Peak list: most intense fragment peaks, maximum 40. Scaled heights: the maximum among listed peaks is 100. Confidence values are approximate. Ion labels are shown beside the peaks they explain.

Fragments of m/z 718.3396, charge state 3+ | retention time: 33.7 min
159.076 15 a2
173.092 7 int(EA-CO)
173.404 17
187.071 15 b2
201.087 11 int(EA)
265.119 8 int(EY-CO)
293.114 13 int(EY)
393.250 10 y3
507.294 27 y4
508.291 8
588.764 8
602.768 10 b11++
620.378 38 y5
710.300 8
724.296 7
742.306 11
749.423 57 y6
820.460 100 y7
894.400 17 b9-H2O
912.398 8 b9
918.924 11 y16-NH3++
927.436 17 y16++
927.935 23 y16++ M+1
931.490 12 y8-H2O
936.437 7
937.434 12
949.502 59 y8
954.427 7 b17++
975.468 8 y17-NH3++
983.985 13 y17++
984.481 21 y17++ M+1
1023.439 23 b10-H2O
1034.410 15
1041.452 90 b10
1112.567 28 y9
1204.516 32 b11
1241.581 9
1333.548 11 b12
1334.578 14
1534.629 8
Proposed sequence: DAIDGHTTTEYEAQ[+0.9840]INFVK (confident)
Modified residues: deamidation on Q14
Chemical formula: C94H141N23O35
Calculated monoisotopic mass: 2151.9960 Da
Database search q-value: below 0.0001
Source protein: Lipoprotein LprG (FEAC_11590, A0A0D8FUR9)
Protein positions: 182-200
Precursor neutral mass: 2151.997 Da

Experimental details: The sample was taken from Ferrimicrobium acidiphilum DSM 19497. The sample: strain: DSM 19497; material: cells. The digestion used trypsin. Recorded with HCD fragmentation (instrument: Orbitrap Fusion).